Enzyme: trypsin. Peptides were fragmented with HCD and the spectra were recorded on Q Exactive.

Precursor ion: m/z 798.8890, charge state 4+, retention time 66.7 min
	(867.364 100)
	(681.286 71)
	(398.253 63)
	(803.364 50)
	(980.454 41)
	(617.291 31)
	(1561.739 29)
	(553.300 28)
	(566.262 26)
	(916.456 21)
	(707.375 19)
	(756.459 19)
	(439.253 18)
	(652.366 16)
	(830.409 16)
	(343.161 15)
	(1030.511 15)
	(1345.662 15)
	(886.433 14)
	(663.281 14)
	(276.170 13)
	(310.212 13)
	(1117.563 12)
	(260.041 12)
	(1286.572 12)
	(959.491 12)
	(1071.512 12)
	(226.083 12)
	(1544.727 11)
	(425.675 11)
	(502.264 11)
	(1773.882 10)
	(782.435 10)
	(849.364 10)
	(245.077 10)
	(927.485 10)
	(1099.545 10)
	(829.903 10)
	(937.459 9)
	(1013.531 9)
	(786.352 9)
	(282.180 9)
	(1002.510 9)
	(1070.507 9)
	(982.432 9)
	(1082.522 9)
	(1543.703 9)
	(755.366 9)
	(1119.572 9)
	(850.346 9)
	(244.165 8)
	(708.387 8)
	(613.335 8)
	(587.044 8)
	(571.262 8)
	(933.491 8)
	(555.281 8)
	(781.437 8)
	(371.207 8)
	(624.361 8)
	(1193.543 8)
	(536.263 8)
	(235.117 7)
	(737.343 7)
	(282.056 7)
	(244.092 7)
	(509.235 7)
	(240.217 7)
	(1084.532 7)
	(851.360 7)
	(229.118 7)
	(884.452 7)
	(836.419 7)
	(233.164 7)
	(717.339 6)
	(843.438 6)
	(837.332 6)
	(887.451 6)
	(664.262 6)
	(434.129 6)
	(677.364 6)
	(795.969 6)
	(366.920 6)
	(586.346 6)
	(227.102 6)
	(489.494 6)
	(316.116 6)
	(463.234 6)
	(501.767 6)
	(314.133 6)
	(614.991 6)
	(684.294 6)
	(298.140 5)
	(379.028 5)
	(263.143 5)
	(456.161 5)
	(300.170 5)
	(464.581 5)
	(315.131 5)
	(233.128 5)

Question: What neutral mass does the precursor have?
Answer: 3191.527 Da, which is the difference m/z − 1.00728 multiplied by 4.

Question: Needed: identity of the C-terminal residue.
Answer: Residue: lysine (K).

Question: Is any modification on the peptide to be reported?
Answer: Yes: deamidation on N24 and oxidation on M27.

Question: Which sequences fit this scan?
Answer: FKPLAGTDEASLDSEPLVENVLWN[Deamidated]GNM[Oxidation]TK
Confidence: 0.98

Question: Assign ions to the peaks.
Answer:
276.170: b2
282.180: internal PLA
310.212: internal PLV
314.133: internal SEP
316.116: internal DEA
343.161: internal VEN
425.675: y7-17^2
439.253: internal EPLV
502.264: y5-64
509.235: y4
553.300: internal PLVEN
566.262: y5
617.291: y6-64
652.366: internal PLVENV
663.281: y6-18
664.262: y6-17
681.286: y6
803.364: y7-64
829.903: b16^2
830.409: b16^2 isotope
849.364: y7-18
850.346: y7-17
867.364: y7
886.433: b17^2
916.456: y8-64
959.491: b9
980.454: y8
1030.511: b10
1099.545: b11-18
1117.563: b11
1193.543: y10
1345.662: b13
1543.703: b15-18
1544.727: b15-17
1561.739: b15

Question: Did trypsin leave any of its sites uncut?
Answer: None present.

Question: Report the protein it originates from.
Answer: Coilin (COIL, Q8RWK8), residues 340 to 368.

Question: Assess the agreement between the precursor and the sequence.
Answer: -2.0 ppm, based on a calculated m/z of 798.8906.